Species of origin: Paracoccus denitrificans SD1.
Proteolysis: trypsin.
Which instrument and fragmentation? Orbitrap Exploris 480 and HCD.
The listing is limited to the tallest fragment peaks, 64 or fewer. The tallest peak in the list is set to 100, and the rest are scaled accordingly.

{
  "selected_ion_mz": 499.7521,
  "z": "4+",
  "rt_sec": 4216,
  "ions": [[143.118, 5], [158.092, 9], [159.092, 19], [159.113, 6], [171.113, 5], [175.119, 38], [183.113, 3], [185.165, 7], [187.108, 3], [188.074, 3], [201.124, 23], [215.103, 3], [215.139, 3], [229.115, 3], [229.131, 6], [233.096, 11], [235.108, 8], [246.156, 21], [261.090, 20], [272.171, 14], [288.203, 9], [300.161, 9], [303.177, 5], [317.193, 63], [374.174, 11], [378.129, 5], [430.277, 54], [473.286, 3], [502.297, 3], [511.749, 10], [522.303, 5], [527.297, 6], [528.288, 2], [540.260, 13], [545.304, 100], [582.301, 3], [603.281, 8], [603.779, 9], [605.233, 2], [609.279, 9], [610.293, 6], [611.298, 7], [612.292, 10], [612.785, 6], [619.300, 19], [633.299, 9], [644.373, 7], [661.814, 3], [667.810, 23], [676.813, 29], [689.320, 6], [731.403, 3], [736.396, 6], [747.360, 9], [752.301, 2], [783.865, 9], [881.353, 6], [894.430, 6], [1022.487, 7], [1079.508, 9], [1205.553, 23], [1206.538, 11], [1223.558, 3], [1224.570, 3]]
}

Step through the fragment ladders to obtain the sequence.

The 4+ precursor at m/z 499.7521 corresponds to a neutral mass of 1994.979 Da.

y-ion series, C-terminus onward, starting at 19.018 (water plus a proton):
y1 175.119: +156.101 = R
y2 246.156: +71.037 = A
y3 317.193: +71.037 = A
y4 430.277: +113.084 = L/I
y5 545.304: +115.027 = D
y6 644.373: +99.069 = V
y7 731.403: +87.030 = S
The last y ion falls 1264.58 short of MH+, which corresponds to an open gap

b series from the N-terminal end, starting value H+ (1.007):
b2 261.090: +260.083 = a gap consistent with E + M
b3 374.174: +113.084 = L/I
b ion 747.360: +373.186 = an open gap
b ion 894.430: +147.070 = F
b ion 1022.487: +128.057 = Q
b ion 1079.508: +57.021 = G

Across the two ladders, b 1079.508 to the complement of y 731.403: 186.08 = W

So far the sequence reads (260.083 Da)L(373.186 Da)FQGWSVDLAAR, with masses in place of the unread parts. L is written for L/I.

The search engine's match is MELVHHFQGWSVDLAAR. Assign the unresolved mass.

260.083: ME, 260.083 by calculation
373.186: VHH, 373.186 by calculation
Peptide mass: 1994.979 Da (calculated).

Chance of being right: 99%
Ion assignments:
y1-NH3 158.092
immonium W 159.092
internal-SV-CO 159.113
y1 175.119
internal-SV 187.108
internal-VD 215.103
y2-NH3 229.131
a2 233.096
y2 246.156
b2 261.090
y3 317.193
b3 374.174
y4 430.277
b8^2 511.749
y5-H2O 527.297
b9^2 540.260
y5 545.304
b10^2 633.299
y6 644.373
b11-H2O^2 667.810
b11^2 676.813
y7 731.403
b6 747.360
b13^2 783.865
b7 894.430
b8 1022.487
b9 1079.508